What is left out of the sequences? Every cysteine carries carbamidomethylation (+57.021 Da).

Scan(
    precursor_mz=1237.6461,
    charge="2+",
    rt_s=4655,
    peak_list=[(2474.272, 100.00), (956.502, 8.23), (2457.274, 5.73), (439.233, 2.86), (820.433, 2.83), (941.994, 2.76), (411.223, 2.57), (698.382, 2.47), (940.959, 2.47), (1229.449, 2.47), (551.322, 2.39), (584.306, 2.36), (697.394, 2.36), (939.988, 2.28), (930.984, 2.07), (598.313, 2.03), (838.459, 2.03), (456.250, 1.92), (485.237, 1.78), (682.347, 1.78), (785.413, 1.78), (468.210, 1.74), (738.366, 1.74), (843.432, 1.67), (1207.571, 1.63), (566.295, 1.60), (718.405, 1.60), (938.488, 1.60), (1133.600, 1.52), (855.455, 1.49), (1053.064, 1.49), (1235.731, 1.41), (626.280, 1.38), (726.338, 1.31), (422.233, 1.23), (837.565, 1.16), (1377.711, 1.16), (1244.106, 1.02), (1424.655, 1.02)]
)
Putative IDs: {"QLENVISATPLTQNLNLSDEFK": 0.90}
Monoisotopic mass: 2473.2700 Da
Intensity explained: 68%
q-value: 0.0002
Protein: L-threonine dehydratase (ilvA, A5FIN1)
Neutral mass: 2473.278 Da
Order not fixed by the main ion series: Q1-N4, S7-A8, P10-N16, L17-K22
Annotation: b4-NH3 (468.210), b4 (485.237), b5-H2O (566.295), b5 (584.306), b6 (697.394), y6 (738.366), b8 (855.455), b9-H2O (938.488), b9 (956.502), parent (2474.272)

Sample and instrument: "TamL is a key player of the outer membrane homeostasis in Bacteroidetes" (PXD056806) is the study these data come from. The specimen is from Flavobacterium johnsoniae. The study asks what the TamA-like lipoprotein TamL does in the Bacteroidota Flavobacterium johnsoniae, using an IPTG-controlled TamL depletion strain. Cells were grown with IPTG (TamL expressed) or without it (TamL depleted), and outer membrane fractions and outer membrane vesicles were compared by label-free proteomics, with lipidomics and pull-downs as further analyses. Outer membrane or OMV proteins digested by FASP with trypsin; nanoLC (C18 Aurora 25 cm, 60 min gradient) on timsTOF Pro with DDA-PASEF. Sample details: medium: CYE medium. Digestion was done with trypsin. These spectra were measured on timsTOF Pro.